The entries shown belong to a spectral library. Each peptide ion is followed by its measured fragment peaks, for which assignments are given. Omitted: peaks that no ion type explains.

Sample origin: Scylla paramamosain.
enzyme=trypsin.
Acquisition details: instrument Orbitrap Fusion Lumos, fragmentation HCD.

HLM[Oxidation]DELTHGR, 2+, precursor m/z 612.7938
1023.522 22.9 = y9-CH4SO
974.434 3.4 = y8
910.438 38.7 = y8-CH4SO
827.400 14.3 = y7
810.374 2.9 = y7-NH3
712.373 21.3 = y6
694.363 2.8 = y6-H2O
583.332 8.9 = y5
470.247 5.8 = y4
453.220 3.9 = y4-NH3
369.200 6.9 = y3
352.173 10.0 = y3-NH3
251.150 28.9 = b2
245.077 2.6 = internal DE
239.114 4.4 = internal TH
232.140 7.4 = y2
223.155 50.7 = a2
195.088 5.8 = internal HG
175.119 24.1 = y1
158.092 6.0 = y1-NH3
112.087 5.9 = imm(R-NH3)
110.071 100.0 = imm(H)
102.055 6.1 = imm(E)
Reliability: secure

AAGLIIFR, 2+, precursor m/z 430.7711
789.496 14.6 = y7
718.460 93.5 = y6
661.439 17.6 = y5
548.354 100.0 = y4
531.327 5.5 = y4-NH3
435.271 78.4 = y3
418.245 14.9 = y3-NH3
355.234 5.9 = internal AGLI
322.187 34.2 = y2
313.187 7.6 = b4
305.160 59.8 = y2-NH3
285.192 18.4 = a4
284.197 37.0 = internal GLI
261.159 12.5 = internal IF
242.150 10.2 = internal AGL
233.165 15.8 = internal IF-CO
227.175 16.1 = internal LI
200.103 49.4 = b3
199.180 25.5 = internal LI-CO
175.119 65.8 = y1
171.113 9.0 = internal GL
158.092 14.5 = y1-NH3
143.118 29.2 = internal GL-CO
143.081 55.7 = b2
120.081 22.6 = imm(F)
115.087 73.2 = a2
Reliability: secure

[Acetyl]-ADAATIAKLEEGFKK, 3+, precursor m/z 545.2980
1049.600 16.7 = y9
978.562 10.7 = y8
850.465 12.3 = y7
737.383 11.1 = y6
608.341 8.9 = y5
300.119 19.4 = b3
275.208 14.0 = y2
272.124 9.6 = a3
258.109 11.9 = internal DAA
229.082 28.5 = b2
147.113 16.6 = y1
130.086 11.3 = y1-NH3
129.102 100.0 = y1-H2O
120.081 43.4 = imm(F)
114.055 30.8 = b1
Reliability: secure

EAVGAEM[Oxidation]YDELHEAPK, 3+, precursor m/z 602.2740
1101.523 17.1 = y9
938.458 21.4 = y8
823.432 11.5 = y7
694.389 15.3 = y6
581.304 32.7 = y5
495.219 13.0 = internal DELH
444.245 19.9 = y4
380.193 24.0 = internal ELH
339.167 19.3 = b4-H2O
338.146 21.1 = internal HEA
320.136 28.7 = internal HEA-H2O
315.203 30.5 = y3
282.145 30.2 = b3-H2O
277.086 19.2 = internal EM[Oxidation]
267.109 29.4 = internal HE
259.075 25.6 = internal EM[Oxidation]-H2O
258.109 31.4 = internal GAE
245.077 11.5 = internal DE
244.166 100.0 = y2
228.135 19.2 = internal AVG
226.155 27.3 = y2-H2O
201.087 61.4 = b2
183.076 34.4 = b2-H2O
173.092 95.5 = a2
169.097 12.3 = internal AP
157.097 16.7 = internal VG
147.113 35.8 = y1
136.076 68.9 = imm(Y)
130.086 16.1 = y1-NH3
129.102 65.1 = y1-H2O
129.066 38.7 = internal GA
110.071 76.6 = imm(H)
102.055 45.4 = a1
101.071 31.7 = internal GA-CO
Reliability: secure

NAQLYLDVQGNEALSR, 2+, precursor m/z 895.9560
1089.535 17.3 = y10 isotope
1088.532 14.6 = y10
973.506 25.4 = y9
746.377 14.9 = y7
446.272 28.0 = y4
392.182 18.7 = internal YLD
372.152 11.8 = internal GNEA
315.130 11.5 = internal NEA
314.146 100.0 = b3
301.115 17.5 = internal GNE
297.120 43.6 = b3-NH3
296.136 22.2 = b3-H2O
283.104 14.1 = internal GNE-H2O
262.151 25.4 = y2
245.124 18.8 = y2-NH3
186.087 58.4 = b2
175.119 98.0 = y1
169.061 11.0 = b2-NH3
158.092 53.3 = a2
136.076 79.2 = imm(Y)
112.087 12.6 = imm(R-NH3)
102.055 12.4 = imm(E)
101.071 74.7 = imm(Q)
Reliability: secure